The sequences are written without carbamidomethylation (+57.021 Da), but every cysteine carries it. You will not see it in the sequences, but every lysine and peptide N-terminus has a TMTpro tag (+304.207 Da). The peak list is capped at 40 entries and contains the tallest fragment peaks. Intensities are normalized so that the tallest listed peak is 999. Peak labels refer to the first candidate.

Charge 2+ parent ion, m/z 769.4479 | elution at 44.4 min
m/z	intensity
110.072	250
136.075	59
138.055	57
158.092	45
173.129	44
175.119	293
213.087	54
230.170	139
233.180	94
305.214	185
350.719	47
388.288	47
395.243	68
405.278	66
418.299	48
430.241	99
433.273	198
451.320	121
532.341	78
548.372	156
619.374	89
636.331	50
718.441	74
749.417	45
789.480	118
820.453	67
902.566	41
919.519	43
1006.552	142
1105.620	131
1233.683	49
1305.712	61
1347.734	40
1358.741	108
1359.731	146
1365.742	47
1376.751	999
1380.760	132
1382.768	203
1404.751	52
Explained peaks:
ion	m/z
y1+ +R	175.119
y6+	636.331
y7+ +L	749.417
y8+ +A	820.453
y9+ +V	919.519
y10+ +S	1006.552
y11+ +V	1105.620
b1+ +Q	433.273
b2+ +V	532.341
b3+ +S	619.374
b4+ +V	718.441
b5+ +A	789.480
b6+ +L	902.566
y1-NH3+	158.092
a1+	405.278
tag ion	305.214
Assignment: QVSVALSSSSIR, very strong
Elemental formula: C59[13C]7H117N17[15N]2O22
Calculated mass: 1536.8796 Da
Error: +1.1 ppm
Matched intensity: 35%
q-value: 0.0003
From protein: NudC domain-containing protein 3 (NUDCD3, Q8IVD9)
Measured neutral mass: 1536.881 Da

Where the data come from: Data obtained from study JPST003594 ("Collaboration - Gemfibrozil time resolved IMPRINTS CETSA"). This sample is of Homo sapiens origin. Experimental condition: strain: PC3; fraction: 12. Digest: trypsin. Precursors were fragmented using HCD; instrument: Q Exactive.